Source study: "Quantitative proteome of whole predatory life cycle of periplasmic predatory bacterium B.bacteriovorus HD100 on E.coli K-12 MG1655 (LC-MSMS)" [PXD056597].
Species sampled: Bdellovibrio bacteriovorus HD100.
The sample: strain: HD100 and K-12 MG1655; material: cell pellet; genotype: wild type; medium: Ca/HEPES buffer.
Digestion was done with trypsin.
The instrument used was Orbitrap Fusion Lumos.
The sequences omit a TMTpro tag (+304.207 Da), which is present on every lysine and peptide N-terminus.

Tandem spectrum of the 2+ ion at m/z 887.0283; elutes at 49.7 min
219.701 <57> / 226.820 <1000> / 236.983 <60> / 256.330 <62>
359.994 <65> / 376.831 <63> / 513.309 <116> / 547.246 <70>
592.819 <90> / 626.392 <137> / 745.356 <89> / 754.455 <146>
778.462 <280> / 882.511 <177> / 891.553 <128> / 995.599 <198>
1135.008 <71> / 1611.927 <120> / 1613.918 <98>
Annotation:
| m/z | ion |
|---|---|
| 778.462 | y4+ |
| 891.553 | y5+ |
| 513.309 | b2+ |
| 626.392 | b3+ |
| 754.455 | b4+ |
| 882.511 | b5+ |
| 995.599 | b6+ |
Candidate: AHLQQLPETK, high
Modifications: only the fixed ones | Chemical formula: C67[13C]14H135N17[15N]4O22 | Monoisotopic mass: 1772.0442 Da | Error: -1.2 ppm | Protein match: Uncharacterized protein (Bd2852, Q6MJC8) | Location: 124-133 | Taxon: Bdellovibrio bacteriovorus | Neutral mass: 1772.042 Da